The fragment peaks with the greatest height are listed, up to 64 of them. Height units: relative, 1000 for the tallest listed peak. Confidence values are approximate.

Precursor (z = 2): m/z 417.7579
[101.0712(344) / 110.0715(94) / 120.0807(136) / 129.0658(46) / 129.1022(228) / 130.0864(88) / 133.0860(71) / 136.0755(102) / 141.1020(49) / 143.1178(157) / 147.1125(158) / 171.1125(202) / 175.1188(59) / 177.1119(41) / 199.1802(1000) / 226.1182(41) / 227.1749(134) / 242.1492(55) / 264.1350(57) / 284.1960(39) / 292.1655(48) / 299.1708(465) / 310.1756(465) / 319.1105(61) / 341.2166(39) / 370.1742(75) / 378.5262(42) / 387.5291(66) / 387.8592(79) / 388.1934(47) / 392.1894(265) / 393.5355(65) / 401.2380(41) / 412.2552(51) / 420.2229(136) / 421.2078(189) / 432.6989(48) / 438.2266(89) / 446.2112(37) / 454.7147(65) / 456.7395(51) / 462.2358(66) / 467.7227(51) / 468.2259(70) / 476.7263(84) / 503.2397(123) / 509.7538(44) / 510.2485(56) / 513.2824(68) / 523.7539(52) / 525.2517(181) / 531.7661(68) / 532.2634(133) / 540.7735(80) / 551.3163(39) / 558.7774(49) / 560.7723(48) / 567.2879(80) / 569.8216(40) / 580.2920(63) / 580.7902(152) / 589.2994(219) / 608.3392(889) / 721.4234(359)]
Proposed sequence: IIGLQYK
ID confidence: 99%
Theoretical neutral mass: 833.5011 Da
Error: +0.2 ppm
Intensity explained: 61%
Backbone bonds with an ion: 5 of 6
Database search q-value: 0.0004
Species: Drosophila melanogaster
Neutral mass: 833.501 Da
Stretches of unproven order: L4-Q5
Peak labels:
[101.0712(344) (immonium Q) / 110.0715(94) (?) / 120.0807(136) (?) / 129.0658(46) (?) / 129.1022(228) (y1-18) / 130.0864(88) (y1-17) / 133.0860(71) (?) / 136.0755(102) (immonium Y) / 141.1020(49) (?) / 143.1178(157) (IG-28 internal) / 147.1125(158) (y1) / 171.1125(202) (IG internal) / 175.1188(59) (?) / 177.1119(41) (?) / 199.1802(1000) (a2) / 226.1182(41) (?) / 227.1749(134) (b2) / 242.1492(55) (LQ internal) / 264.1350(57) (?) / 284.1960(39) (b3) / 292.1655(48) (y2-18) / 299.1708(465) (GLQ internal) / 310.1756(465) (y2) / 319.1105(61) (?) / 341.2166(39) (?) / 370.1742(75) (?) / 378.5262(42) (?) / 387.5291(66) (?) / 387.8592(79) (?) / 388.1934(47) (?) / 392.1894(265) (?) / 393.5355(65) (?) / 401.2380(41) (?) / 412.2552(51) (IGLQ internal) / 420.2229(136) (y3-18) / 421.2078(189) (y3-17) / 432.6989(48) (?) / 438.2266(89) (?) / 446.2112(37) (?) / 454.7147(65) (?) / 456.7395(51) (?) / 462.2358(66) (GLQY internal) / 467.7227(51) (?) / 468.2259(70) (?) / 476.7263(84) (?) / 503.2397(123) (?) / 509.7538(44) (?) / 510.2485(56) (?) / 513.2824(68) (?) / 523.7539(52) (?) / 525.2517(181) (?) / 531.7661(68) (?) / 532.2634(133) (?) / 540.7735(80) (?) / 551.3163(39) (y4) / 558.7774(49) (?) / 560.7723(48) (?) / 567.2879(80) (?) / 569.8216(40) (?) / 580.2920(63) (?) / 580.7902(152) (?) / 589.2994(219) (?) / 608.3392(889) (y5) / 721.4234(359) (y6)]

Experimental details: The sample was taken from Drosophila melanogaster. Peptides were produced with trypsin as the protease. Fragmentation was carried out by HCD, with Q Exactive as the instrument.